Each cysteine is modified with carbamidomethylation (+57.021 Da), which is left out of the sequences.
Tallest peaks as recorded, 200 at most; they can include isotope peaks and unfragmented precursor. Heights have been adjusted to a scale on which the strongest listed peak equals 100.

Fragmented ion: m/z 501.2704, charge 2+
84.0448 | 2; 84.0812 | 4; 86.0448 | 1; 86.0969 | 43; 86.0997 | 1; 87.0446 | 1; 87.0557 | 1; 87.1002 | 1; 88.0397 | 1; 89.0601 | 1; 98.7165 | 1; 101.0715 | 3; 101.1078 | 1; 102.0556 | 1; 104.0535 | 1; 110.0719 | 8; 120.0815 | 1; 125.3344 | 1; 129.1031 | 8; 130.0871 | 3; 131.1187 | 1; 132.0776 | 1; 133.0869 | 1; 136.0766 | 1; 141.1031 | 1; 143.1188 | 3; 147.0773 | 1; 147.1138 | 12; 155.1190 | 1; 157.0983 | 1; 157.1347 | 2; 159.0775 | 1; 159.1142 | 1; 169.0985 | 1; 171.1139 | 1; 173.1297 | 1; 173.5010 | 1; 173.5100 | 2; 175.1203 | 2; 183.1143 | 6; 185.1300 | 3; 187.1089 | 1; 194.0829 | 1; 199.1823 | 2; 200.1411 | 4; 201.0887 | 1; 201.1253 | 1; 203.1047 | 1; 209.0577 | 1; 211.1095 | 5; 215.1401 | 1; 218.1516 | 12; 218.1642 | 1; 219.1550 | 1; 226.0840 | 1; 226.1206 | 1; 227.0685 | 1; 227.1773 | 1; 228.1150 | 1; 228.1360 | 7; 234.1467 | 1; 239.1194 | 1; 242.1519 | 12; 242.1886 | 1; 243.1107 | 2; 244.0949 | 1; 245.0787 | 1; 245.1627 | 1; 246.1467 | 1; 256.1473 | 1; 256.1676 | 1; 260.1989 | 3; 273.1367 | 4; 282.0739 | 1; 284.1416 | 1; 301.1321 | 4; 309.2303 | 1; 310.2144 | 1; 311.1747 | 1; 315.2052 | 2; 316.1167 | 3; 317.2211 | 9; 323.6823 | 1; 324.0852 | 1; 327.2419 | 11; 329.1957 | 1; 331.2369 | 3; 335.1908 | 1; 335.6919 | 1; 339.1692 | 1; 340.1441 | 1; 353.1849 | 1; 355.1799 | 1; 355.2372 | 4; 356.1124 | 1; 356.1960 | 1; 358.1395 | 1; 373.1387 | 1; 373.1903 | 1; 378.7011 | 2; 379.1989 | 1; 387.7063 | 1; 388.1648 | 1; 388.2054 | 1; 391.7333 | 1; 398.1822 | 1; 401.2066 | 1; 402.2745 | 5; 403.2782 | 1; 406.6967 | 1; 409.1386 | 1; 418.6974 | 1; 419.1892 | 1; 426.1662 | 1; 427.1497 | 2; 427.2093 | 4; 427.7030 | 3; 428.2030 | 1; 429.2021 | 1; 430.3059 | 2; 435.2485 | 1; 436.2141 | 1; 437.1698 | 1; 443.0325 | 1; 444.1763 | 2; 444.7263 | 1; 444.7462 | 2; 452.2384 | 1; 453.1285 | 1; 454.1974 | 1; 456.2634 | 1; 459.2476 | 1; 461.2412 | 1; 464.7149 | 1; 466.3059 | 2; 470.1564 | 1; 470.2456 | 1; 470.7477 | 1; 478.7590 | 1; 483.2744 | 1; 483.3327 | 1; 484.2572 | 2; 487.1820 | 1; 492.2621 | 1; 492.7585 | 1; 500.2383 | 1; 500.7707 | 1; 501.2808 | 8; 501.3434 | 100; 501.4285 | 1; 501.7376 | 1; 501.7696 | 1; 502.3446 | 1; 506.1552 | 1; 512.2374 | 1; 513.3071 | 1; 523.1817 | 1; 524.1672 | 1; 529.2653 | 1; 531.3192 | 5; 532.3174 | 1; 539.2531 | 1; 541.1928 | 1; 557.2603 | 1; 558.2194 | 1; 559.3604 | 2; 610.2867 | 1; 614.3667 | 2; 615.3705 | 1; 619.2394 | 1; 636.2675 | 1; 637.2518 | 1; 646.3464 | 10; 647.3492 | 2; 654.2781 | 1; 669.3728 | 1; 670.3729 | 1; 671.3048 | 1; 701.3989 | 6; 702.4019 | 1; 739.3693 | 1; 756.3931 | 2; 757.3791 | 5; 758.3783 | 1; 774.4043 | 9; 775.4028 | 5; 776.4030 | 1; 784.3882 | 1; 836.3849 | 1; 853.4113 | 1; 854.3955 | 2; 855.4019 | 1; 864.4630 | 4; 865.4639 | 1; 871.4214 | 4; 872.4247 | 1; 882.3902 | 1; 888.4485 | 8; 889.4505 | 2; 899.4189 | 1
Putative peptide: LNQDEAIAK (99%)
Elemental formula: C42H72N12O16 | Intensity explained: 42% | Backbone bonds with an ion: 8 of 8 | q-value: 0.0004 | Organism: Saccharomyces cerevisiae | Peptide ends: one end was not made by the enzyme | Residues whose order the peaks leave open: none
Annotated peaks: 86.10 imm L/I; 147.11 y1; 218.15 y2; 646.35 y6; 774.40 y7; 888.45 y8; 129.10 y1-H2O; 228.14 b2; 211.11 b2-NH3; 531.32 y5; 775.40 y7 isotope; 757.38 y7-NH3; 402.27 y4; 200.14 a2; 84.08 imm K-NH3; 871.42 y8-NH3; 130.09 y1-NH3; 331.24 y3; 185.13 int AI; 316.12 int DEA; 101.07 imm Q; 157.13 int AI-CO; 243.11 int NQ; 378.70 y7-H2O++; 444.18 int QDEA; 756.39 y7-H2O; 647.35 y6 isotope; 889.45 y8 isotope; 84.04 imm E-H2O; 532.32 y5 isotope; 513.31 y5-H2O; 256.17 int AIA; 87.06 imm N; 429.20 int DEAI; 379.20 y7-H2O++ isotope; 492.26 parent-H2O++; 758.38 y7-NH3 isotope; 654.28 b6-NH3; 356.20 b3; 671.30 b6; 244.09 int QD; 339.17 b3-NH3; 872.42 y8-NH3 isotope; 201.09 int EA; 219.16 y2 isotope; 201.13 y2-NH3; 487.18 int NQDE; 373.14 int QDE; 358.14 int NQD; 776.40 y7 2nd isotope; 784.39 b7; 454.20 b4-NH3; 387.71 y7++; 245.08 int DE; 88.04 imm D; 444.73 y8++; 102.06 imm E; 403.28 y4 isotope; 436.21 y8-NH3++; 101.11 imm K; 227.07 int DE-H2O

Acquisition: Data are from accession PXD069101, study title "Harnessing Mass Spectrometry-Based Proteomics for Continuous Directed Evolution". The sample comes from Saccharomyces cerevisiae. Recorded for this sample: method: nano C18 LC, Orbitrap Fusion DDA, label-free. The enzyme used for digestion was trypsin. The experiment used HCD for fragmentation.